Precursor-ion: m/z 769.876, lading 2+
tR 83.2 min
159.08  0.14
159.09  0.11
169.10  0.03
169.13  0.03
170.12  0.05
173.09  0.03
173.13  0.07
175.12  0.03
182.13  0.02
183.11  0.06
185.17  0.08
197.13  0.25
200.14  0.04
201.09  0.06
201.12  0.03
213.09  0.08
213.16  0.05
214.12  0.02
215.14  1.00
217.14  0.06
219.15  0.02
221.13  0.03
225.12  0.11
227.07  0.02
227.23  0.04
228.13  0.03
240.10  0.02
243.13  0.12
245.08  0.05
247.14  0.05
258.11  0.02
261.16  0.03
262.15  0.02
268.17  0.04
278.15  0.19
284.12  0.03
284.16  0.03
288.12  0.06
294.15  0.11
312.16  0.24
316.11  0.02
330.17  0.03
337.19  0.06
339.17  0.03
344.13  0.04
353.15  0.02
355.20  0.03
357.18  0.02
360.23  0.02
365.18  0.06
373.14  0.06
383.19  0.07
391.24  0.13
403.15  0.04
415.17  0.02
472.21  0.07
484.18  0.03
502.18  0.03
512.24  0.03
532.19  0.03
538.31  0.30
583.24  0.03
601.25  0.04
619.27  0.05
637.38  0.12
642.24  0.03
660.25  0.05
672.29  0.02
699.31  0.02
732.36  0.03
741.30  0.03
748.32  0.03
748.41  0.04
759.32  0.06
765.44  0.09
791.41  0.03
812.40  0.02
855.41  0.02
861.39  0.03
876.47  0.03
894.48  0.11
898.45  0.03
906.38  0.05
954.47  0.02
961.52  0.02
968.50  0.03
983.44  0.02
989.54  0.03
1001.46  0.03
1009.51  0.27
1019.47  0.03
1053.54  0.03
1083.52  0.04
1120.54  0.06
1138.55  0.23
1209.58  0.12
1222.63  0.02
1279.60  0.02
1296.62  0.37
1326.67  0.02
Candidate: EISAEDEQVFLMK
Estimated confidence: confident
Other candidates: -
Monoisotopic mass: 1537.7334 Da | Explained intensity: 68% | From protein: Dynein light intermediate chain (dync1li2, F1RB89) | Organism: Danio rerio | Observed mass: 1537.737 Da
What each peak is: int(SA) at 159.08, int(AE-CO) at 173.09, int(IS-CO) at 173.13, int(IS-H2O) at 183.11, int(QV-CO) at 200.14, int(AE) at 201.09, int(IS) at 201.12, a2 at 215.14, int(VF-CO) at 219.15, b2-H2O at 225.12, int(ED-H2O) at 227.07, int(QV) at 228.13, int(EQ-H2O) at 240.10, b2 at 243.13, int(ED) at 245.08, int(VF) at 247.14, int(EQ) at 258.11, int(FL) at 261.16, y2 at 278.15, int(SAE) at 288.12, b3-H2O at 312.16, int(AED) at 316.11, b3 at 330.17, int(EQV-H2O) at 339.17, int(EQV) at 357.18, int(VFL) at 360.23, int(DEQ) at 373.14, b4-H2O at 383.19, y3 at 391.24, int(SAED) at 403.15, int(DEQV) at 472.21, int(EDEQ) at 502.18, b5-H2O at 512.24, y4 at 538.31, y5 at 637.38, y6-NH3 at 748.41, y6 at 765.44, y7-H2O at 876.47, y7 at 894.48, b9-H2O at 983.44, y8 at 1009.51, y9-H2O at 1120.54, y9 at 1138.55, y10 at 1209.58, y11-NH3 at 1279.60, y11 at 1296.62

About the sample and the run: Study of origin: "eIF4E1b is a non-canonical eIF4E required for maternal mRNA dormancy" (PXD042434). Origin (species): Danio rerio. Protease used: trypsin. The data were collected using HCD fragmentation.